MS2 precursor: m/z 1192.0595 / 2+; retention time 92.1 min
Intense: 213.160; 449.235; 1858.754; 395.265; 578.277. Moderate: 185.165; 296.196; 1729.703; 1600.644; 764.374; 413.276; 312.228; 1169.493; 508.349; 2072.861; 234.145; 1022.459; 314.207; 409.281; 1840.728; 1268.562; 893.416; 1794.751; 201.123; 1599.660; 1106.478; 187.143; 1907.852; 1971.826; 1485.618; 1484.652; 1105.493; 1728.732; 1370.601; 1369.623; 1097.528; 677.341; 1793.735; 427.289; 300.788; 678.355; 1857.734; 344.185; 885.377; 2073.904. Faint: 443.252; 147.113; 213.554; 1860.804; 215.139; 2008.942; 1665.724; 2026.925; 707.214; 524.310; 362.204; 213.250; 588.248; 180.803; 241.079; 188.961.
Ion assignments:
- 147.113: y1 +K
- 234.145: y2 +S
- 362.204: y3 +Q
- 449.235: y4 +S
- 578.277: y5 +E
- 677.341: y6 +V
- 764.374: y7 +S
- 893.416: y8 +E
- 1022.459: y9 +E
- 1169.493: y10 +M[Oxidation]
- 1268.562: y11 +V
- 1369.623: y12 +T
- 1484.652: y13 +D
- 1599.660: y14 +D
- 1728.732: y15 +E
- 1857.734: y16 +E
- 213.160: b2 +VL
- 312.228: b3 +V
- 413.276: b4 +T
- 1105.493: y10-CH4SO
- 1840.728: y16-NH3
- 395.265: b4-H2O
- 508.349: b5-H2O
- 1097.528: b10-H2O
- 185.165: a2
- 187.143: int. TI-CO
- 201.123: int. VT
- 215.139: int. TI
- 296.196: int. LVT-H2O
- 314.207: int. LVT
- 427.289: int. LVTI
- 443.252: int. VTIE
ID: VLVTIEEDDTVM[Oxidation]EESVESQSK (prob. 99%)
Mods: oxidation on M12 | Matched intensity: 65% | Backbone bonds with an ion: 19 of 20 | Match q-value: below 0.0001 | Taxon: Rattus norvegicus | Observed mass: 2382.104 Da | Stretches of unproven order: V1-L2

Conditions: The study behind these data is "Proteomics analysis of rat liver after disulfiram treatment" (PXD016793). Sample source (organism): Rattus norvegicus. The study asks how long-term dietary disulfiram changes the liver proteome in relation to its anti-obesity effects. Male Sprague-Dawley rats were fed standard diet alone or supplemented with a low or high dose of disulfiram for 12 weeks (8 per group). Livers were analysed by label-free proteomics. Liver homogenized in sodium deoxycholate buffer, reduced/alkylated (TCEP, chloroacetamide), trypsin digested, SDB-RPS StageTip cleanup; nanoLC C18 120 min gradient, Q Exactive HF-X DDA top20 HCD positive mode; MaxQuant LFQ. Recorded for this sample: strain: Sprague-Dawley; material: liver; treatment: none (standard diet alone); dose: 0 mg/kg body weight; medium: standard diet; time: 12 weeks. Digested with trypsin. Fragmented by HCD.